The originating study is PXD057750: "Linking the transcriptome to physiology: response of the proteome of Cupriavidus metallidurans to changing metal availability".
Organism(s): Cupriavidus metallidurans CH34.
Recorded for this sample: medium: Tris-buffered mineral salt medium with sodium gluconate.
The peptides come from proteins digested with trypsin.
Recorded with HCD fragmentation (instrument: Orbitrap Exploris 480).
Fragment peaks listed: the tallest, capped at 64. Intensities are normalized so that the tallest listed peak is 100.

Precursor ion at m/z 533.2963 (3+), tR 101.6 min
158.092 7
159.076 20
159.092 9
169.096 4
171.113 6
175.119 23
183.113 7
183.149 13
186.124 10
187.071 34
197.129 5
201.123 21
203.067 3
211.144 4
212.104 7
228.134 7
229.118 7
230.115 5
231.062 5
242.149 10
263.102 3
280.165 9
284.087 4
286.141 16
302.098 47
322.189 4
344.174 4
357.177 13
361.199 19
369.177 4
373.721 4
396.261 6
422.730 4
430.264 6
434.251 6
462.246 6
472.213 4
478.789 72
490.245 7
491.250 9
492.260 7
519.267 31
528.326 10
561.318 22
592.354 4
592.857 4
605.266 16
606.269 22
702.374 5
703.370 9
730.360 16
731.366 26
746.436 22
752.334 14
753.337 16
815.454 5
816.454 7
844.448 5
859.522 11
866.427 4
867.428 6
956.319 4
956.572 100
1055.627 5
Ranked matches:
#1 ADDLGAVPLK[Carbamidomethyl]ALMAR: good
Modified residues: carbamidomethylation on K10 | Elemental formula: C69H120N20O21S | Intensity explained: 61% | From protein: Beta-ketoadipyl-CoA thiolase (Rmet_3669, Q1LH35) | Species: Cupriavidus metallidurans | Neutral mass: 1596.867 Da | Order not fixed by the main ion series: A1-D2, G5-A6, A11-A14
Matched peaks: 956.572: y8 | 478.789: y8++ | 302.098: b3 | 187.071: b2 | 175.119: y1 | 746.436: y6 | 561.318: y5 | 201.123: int(DL-CO) | 159.076: a2 | 286.141: int(DLG) | 357.177: int(DLGA) | 183.149: int(PL-CO) | 859.522: y7 | 528.326: y9++ | 242.149: int(LGA) | 158.092: y1-NH3 | 228.134: int(GAV) | 229.118: int(DL) | 171.113: int(LG) | 396.261: int(PLK[Carbamidomethyl]) | 430.264: y7++ | 197.129: int(VP) | 231.062: int(DD) | 211.144: int(PL) | 373.721: y6++ | 592.857: y11++ isotope | 592.354: y11++ | 284.087: b3-H2O | 203.067: int(DD-CO)